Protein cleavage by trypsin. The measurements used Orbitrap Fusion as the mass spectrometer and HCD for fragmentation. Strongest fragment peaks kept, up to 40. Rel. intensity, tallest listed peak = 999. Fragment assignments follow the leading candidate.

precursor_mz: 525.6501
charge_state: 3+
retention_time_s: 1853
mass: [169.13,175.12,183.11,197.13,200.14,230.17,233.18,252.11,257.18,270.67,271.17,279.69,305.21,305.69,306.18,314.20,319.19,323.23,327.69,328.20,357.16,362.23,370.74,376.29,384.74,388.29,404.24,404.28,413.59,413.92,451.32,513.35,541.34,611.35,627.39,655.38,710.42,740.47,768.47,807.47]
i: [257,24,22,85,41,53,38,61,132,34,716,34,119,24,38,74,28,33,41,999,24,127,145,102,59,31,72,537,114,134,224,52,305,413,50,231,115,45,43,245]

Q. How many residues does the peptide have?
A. 8 residues in total.

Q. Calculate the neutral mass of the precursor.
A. 1573.928 Da, obtained as 3 × (m/z − 1.00728).

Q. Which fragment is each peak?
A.
451.32,y1
611.35,y2
306.18,y2^2
710.42,y3
807.47,y4
404.24,y4^2
404.28,b1
541.34,b2
271.17,b2^2
655.38,b3
328.20,b3^2
768.47,b4
384.74,b4^2
319.19,b3-H2O^2
376.29,a1
513.35,a2
627.39,a3
740.47,a4
169.13,internal-PV-CO
197.13,internal-PV
252.11,internal-HN
357.16,internal-PVC[Carbamidomethyl]
305.21,whole tag

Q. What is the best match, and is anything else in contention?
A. [TMTpro]-VHNIPVC[Carbamidomethyl]K[TMTpro]
Confidence: 99%
Runners-up: none

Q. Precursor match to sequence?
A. We calculate m/z 525.6493, so the error is +1.6 ppm.

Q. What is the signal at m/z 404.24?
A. m/z 404.24 corresponds to y4^2, i.e. the last 4 residues (PVCK), charge 2+.